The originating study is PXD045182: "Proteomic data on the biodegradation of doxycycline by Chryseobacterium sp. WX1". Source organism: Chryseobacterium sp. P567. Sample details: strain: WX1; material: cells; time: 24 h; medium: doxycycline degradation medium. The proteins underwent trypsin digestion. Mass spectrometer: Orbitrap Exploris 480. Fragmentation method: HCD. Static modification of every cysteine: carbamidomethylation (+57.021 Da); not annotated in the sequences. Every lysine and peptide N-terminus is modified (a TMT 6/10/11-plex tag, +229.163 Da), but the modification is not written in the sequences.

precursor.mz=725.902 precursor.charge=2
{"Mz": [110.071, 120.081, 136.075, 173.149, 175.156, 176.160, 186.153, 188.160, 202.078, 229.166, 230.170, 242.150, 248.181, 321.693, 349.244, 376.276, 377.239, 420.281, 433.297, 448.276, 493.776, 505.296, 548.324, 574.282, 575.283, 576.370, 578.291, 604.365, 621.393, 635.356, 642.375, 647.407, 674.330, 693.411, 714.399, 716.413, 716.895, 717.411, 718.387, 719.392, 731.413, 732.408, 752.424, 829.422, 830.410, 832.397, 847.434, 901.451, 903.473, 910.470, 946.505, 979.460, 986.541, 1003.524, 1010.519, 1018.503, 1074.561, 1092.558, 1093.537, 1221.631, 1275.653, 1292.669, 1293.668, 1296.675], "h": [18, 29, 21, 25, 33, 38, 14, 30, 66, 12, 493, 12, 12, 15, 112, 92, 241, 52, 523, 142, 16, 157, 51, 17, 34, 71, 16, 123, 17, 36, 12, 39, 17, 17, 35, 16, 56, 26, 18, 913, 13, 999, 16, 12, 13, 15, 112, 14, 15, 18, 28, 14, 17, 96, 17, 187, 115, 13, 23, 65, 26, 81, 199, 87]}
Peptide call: FAGVDPSN[Deamidated]GK (prob. 99%)
Modifications: deamidation on N8
Formula: C59[13C]8H105N13[15N]2O20
Calculated monoisotopic mass: 1449.7869 Da
Share of listed intensity explained: 80%
Cleavages seen: 9 of 9
From protein: SusC/RagA family TonB-linked outer membrane protein (EU348_04210, A0A411DJ50)
Protein positions: 725-734
Precursor neutral mass: 1449.789 Da
Residues the ladder does not order: none
What each peak is: y5 (732.408) | b5 (719.392) | y2 (433.297) | whole tag (230.170) | b1 (377.239) | b8 (1018.503) | b3 (505.296) | b2 (448.276) | b4 (604.365) | y9 (1074.561) | a1 (349.244) | y6 (847.434) | y8 (1003.524) | y1 (376.276) | a4 (576.370) | parent-H2O^2 (716.895) | a2 (420.281) | y3 (548.324) | y4 (635.356) | y5-H2O (714.399) | Imm-F (120.081) | y7 (946.505) | b7 (903.473) | y6-NH3 (830.410) | y6-H2O (829.422)